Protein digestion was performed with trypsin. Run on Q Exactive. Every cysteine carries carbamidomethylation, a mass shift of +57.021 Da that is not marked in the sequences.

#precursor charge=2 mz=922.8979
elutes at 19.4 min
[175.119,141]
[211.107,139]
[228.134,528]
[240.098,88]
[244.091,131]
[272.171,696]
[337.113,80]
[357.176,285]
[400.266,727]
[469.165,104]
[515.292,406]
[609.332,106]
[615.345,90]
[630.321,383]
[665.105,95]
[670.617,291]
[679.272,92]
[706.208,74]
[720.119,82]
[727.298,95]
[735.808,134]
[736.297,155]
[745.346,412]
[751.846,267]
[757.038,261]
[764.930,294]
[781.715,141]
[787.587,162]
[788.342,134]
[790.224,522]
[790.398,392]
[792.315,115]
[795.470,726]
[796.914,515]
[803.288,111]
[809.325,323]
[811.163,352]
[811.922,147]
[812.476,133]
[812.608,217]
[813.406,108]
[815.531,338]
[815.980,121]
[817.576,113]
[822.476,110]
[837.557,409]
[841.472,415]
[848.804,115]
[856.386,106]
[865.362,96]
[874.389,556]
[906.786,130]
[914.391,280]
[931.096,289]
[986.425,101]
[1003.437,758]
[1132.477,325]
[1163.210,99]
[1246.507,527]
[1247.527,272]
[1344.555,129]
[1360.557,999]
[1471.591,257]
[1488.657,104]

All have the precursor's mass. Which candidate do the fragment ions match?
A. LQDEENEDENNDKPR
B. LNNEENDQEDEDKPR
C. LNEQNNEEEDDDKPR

LNEQNNEEEDDDKPR, listed as C. Totals of matched b and y ions: 5 for A, 6 for B and 13 for C.

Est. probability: 99%
Peak assignments: 175.12: y1 +R | 272.17: y2 +P | 400.27: y3 +K | 515.29: y4 +D | 630.32: y5 +D | 745.35: y6 +D | 874.39: y7 +E | 1003.44: y8 +E | 1132.48: y9 +E | 1246.51: y10 +N | 1360.56: y11 +N | 228.13: b2 +LN | 357.18: b3 +E | 856.39: y7-H2O | 1471.59: y12-NH3 | 735.81: y12-H2O++ | 736.30: y12-NH3++ | 211.11: b2-NH3 | 914.39: prec-NH3++ | 244.09: int NE